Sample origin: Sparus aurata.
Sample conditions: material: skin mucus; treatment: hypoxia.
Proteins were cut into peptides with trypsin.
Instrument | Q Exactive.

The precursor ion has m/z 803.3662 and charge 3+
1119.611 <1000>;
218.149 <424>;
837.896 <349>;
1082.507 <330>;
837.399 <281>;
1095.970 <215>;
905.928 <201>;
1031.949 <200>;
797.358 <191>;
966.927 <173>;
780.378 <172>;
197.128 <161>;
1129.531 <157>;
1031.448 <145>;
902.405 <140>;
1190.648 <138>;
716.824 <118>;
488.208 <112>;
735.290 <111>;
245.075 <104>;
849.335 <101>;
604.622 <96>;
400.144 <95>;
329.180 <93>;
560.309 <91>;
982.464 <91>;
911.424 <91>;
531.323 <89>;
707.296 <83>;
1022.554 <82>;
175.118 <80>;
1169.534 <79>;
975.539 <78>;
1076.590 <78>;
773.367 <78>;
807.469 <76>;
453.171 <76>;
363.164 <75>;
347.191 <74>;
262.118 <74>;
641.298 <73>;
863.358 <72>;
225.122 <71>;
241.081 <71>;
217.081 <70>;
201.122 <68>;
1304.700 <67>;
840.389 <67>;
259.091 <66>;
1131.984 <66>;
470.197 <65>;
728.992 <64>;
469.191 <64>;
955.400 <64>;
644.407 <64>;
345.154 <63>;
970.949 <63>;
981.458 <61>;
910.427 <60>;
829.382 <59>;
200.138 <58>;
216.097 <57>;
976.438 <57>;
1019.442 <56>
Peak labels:
m/z 197.128: a2
m/z 200.138: y2-H2O
m/z 201.122: y2-NH3
m/z 217.081: int ED-CO
m/z 218.149: y2
m/z 225.122: b2
m/z 241.081: int EE-H2O
m/z 245.075: int ED
m/z 259.091: int EE
m/z 329.180: y3-H2O
m/z 347.191: y3
m/z 469.191: b4
m/z 707.296: a6
m/z 716.824: b12(2+)
m/z 735.290: b6
m/z 773.367: b13(2+)
m/z 780.378: y13(2+)
m/z 797.358: p-H2O(3+)
m/z 837.399: y14(2+)
m/z 837.896: y14(2+)+i
m/z 849.335: b7
m/z 863.358: y7
m/z 902.405: b15(2+)
m/z 905.928: y15(2+)
m/z 966.927: b16(2+)
m/z 976.438: y8
m/z 1019.442: b9
m/z 1031.448: b17(2+)
m/z 1031.949: b17(2+)+i
m/z 1095.970: b18(2+)
Plausible peptides:
  [Gln->pyro-Glu]-QLEDEHNGLREQLEEEEEAK | firm
Molecular formula: C99H154N28O42; Intensity explained: 51%; Bonds covered: 12 of 19; Precursor neutral mass: 2407.077 Da; Residues the ladder does not order: Q1-L2, E3-D4, G8-L9, R10-Q12, A19-K20